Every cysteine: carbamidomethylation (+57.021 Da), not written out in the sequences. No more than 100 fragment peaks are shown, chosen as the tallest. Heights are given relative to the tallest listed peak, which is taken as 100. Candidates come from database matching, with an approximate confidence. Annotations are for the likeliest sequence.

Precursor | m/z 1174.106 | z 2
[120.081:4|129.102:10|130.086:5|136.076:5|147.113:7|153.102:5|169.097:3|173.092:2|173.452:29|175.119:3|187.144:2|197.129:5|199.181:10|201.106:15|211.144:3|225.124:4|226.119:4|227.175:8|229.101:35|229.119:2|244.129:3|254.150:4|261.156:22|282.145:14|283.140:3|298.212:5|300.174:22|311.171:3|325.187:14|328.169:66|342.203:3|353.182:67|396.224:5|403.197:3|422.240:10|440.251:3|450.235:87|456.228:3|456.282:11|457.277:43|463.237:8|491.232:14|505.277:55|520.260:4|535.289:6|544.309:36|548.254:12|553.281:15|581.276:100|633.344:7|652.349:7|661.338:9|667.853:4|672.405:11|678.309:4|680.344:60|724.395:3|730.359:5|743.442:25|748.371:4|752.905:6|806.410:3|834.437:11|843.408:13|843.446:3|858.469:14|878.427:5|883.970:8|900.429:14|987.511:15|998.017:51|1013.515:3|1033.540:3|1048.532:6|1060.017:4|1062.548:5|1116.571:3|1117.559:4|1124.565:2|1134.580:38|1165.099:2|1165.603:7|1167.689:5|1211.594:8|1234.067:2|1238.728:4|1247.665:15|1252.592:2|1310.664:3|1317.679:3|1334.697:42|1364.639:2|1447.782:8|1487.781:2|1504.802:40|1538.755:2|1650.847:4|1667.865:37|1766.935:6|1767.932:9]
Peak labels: 147.113 y1 +K | 261.156 y2 +N | 457.277 y4 +PV | 544.309 y5 +S | 672.405 y6 +K | 743.442 y7 +A | 858.469 y8 +D | 987.511 y9 +E | 1134.580 y10 +F | 1247.665 y11 +I | 1334.697 y12 +S | 667.853 y12++ | 1447.782 y13 +L | 724.395 y13++ | 1504.802 y14 +G | 752.905 y14++ | 1667.865 y15 +Y | 834.437 y15++ | 1766.935 y16 +V | 883.970 y16++ | 998.017 y18++ +PM | 1033.540 y19++ +A | 225.124 b2 +[Gln->pyro-Glu]-QI | 282.145 b3 +G | 353.182 b4 +A | 450.235 b5 +P | 581.276 b6 +M | 680.344 b7 +V | 843.408 b8 +Y | 900.429 b9 +G | 1013.515 b10 +L | 129.102 y1-H2O | 130.086 y1-NH3 | 244.129 y2-NH3 | 440.251 y4-NH3 | 1116.571 y10-H2O | 1117.559 y10-NH3 | 1317.679 y12-NH3 | 1487.781 y14-NH3 | 1650.847 y15-NH3 | 197.129 a2 | 254.150 a3 | 325.187 a4 | 422.240 a5 | 553.281 a6 | 652.349 a7 | 1165.099 parent-H2O++ | 1165.603 parent-NH3++ | 169.097 AP internal | 201.106 PM-CO internal | 226.119 GAP internal | 229.101 PM internal | 311.171 PVN internal | 328.169 PMV internal | 491.232 PMVY internal | 548.254 PMVYG internal | 661.338 PMVYGL internal | 120.081 imm F | 136.076 imm Y | 1767.932 y16 M+1
Possible peptides:
1. [Gln->pyro-Glu]-QIGAPMVYGLSIFEDAKSPVNK: very strong, 99%
Mods: cyclisation to pyroglutamate on the N-terminus; Molecular formula: C107H167N25O32S; Calculated mass: 2346.1930 Da; Explained intensity: 80%; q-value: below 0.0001; Organism: Sulfurospirillum multivorans; Neutral mass: 2346.197 Da; Stretches of unproven order: Q1-I2, P19-V20

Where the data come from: Organisms in this study: Sulfurospirillum multivorans and Sulfurospirillum cavolei NBRC 109482. The sample: material: cells; extract: crude extract, short SDS gel cleanup. Protease for the digest: trypsin. Instrument = Orbitrap Fusion; fragmentation = HCD.